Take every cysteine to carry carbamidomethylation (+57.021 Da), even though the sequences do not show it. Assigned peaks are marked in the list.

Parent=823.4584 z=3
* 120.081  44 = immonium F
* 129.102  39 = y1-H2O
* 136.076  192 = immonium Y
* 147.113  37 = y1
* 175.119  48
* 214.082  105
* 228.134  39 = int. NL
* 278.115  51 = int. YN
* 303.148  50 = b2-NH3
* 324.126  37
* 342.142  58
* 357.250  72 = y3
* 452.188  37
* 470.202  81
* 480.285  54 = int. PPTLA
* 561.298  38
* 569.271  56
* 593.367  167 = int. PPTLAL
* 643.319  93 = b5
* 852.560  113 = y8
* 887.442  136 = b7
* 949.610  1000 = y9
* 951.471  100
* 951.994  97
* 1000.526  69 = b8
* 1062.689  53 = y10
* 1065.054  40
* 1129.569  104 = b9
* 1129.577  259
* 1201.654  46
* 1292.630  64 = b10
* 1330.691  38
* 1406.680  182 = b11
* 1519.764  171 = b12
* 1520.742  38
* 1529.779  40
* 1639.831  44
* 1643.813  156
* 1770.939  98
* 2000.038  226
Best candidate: YRPPEPFLEYNLPPTLALPLK (99%)
Calculated monoisotopic mass: 2467.3515 Da
Error: +0.7 ppm
Share of listed intensity explained: 62%
Backbone bonds with an ion: 10 of 20
From protein: C3H1-type domain-containing protein (Tb03.27F10.750, Q57WV7)
Residues: 206-226
Protein's organism: Trypanosoma brucei
Measured neutral mass: 2467.353 Da
Order not shown by the fragments: Y1-E5, P6-F7, P14-L18, P19-L20

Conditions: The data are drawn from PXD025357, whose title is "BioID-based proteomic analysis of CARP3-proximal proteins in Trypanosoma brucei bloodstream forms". The origin of the sample is Trypanosoma brucei. Sample conditions: material: cells; time: bloodstream form. The protease here was trypsin. Data were collected on Q Exactive. Processing: isotope clusters collapsed and converted to charge 1; other peaks left as measured.